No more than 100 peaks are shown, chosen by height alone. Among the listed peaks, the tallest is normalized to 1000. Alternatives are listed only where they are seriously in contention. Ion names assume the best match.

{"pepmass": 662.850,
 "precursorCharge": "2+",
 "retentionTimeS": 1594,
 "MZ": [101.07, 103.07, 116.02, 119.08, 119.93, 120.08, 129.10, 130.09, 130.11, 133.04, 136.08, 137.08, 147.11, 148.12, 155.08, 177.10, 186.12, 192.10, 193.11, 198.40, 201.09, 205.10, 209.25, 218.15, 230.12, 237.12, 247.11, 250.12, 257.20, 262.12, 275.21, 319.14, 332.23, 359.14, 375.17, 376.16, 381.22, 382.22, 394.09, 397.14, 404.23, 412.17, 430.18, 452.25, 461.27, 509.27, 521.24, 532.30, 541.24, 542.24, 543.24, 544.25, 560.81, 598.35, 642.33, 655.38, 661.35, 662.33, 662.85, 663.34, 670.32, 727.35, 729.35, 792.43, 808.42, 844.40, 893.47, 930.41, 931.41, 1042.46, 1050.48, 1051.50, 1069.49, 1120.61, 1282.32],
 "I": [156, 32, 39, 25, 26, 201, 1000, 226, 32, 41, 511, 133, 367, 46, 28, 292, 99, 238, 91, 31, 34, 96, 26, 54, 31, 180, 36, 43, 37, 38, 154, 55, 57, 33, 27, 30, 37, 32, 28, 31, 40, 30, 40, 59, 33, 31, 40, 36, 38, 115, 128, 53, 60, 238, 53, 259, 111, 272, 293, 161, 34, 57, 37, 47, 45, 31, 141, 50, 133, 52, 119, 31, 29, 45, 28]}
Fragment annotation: {"147.11": "y1", "275.21": "y2", "598.35": "y5", "655.38": "y6", "792.43": "y7", "893.47": "y8", "532.30": "y10²⁺", "1120.61": "y11", "560.81": "y11²⁺", "205.10": "b2", "262.12": "b3", "319.14": "b4", "670.32": "b7", "727.35": "b8", "1050.48": "b11", "129.10": "y1-H2O", "130.09": "y1-NH3", "257.20": "y2-H2O", "177.10": "a2", "642.33": "a7", "662.85": "precursor²⁺", "452.25": "int PPEK", "120.08": "imm F", "130.11": "y1-H2O+i", "148.12": "y1+i"}
Candidate: GFGGITHGPPEKK
Confidence: 0.90
Mods: none | Explained intensity: 52% | Bond coverage: 9 of 12 | Organism: Homo sapiens

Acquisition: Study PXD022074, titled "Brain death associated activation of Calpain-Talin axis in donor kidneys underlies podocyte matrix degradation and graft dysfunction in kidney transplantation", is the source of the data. The sample was prepared from Homo sapiens. Recorded for this sample: run type: fraction series; material: kidney cortex biopsy, pooled; fraction: gel slice 11. Protease for the digest: trypsin. The mass spectrometer was Q Exactive HF.